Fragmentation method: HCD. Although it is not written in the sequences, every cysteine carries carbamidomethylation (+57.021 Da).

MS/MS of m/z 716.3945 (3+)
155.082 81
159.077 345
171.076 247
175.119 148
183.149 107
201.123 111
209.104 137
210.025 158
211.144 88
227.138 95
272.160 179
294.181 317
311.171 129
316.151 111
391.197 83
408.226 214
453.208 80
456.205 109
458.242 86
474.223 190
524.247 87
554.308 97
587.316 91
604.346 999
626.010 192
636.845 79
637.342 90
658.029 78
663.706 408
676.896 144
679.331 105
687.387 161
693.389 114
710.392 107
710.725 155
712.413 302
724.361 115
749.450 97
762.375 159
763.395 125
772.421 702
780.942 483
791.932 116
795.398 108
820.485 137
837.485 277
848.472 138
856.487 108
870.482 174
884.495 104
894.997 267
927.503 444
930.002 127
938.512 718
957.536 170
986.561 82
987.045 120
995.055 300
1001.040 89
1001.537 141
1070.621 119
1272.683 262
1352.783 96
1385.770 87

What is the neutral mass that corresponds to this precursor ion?
The expression (m/z − 1.00728) × 3 evaluates to 2146.162 Da.

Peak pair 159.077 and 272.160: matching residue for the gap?
Between the peaks lies a gap of 113.083, matching leucine or isoleucine (L/I), for which the residue mass is 113.084.

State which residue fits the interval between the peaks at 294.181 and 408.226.
A difference of 114.045 is observed; it matches asparagine (N), residue mass 114.043.

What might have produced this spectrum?
SALSDLHAHKLRVDPVNFK
Conf.: near certain, 99%
Other contenders: none in contention

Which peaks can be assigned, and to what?
ion	m/z
y5	604.346
y16++	938.512
b14++	772.421
y13++	780.942
b17++	927.503
y17+++	663.706
b2	159.077
y2	294.181
y12++	712.413
y17++	995.055
y14++	837.485
y15++	894.997
y3	408.226
y16+++	626.010
b5	474.223
b3	272.160
b16++	870.482
y18+++	687.387
prec-NH3+++	710.725
y11++	676.896
b18++ isotope	1001.537
internal HA	209.104
internal PVN	311.171
y16-NH3++	930.002
b7	724.361
internal LSD	316.151
internal LS	201.123
b5-H2O	456.205
b8	795.398
prec-H2O+++	710.392
y11	1352.783
b18++	1001.040
internal PVNF	458.242
y3-NH3	391.197
internal SDLH	453.208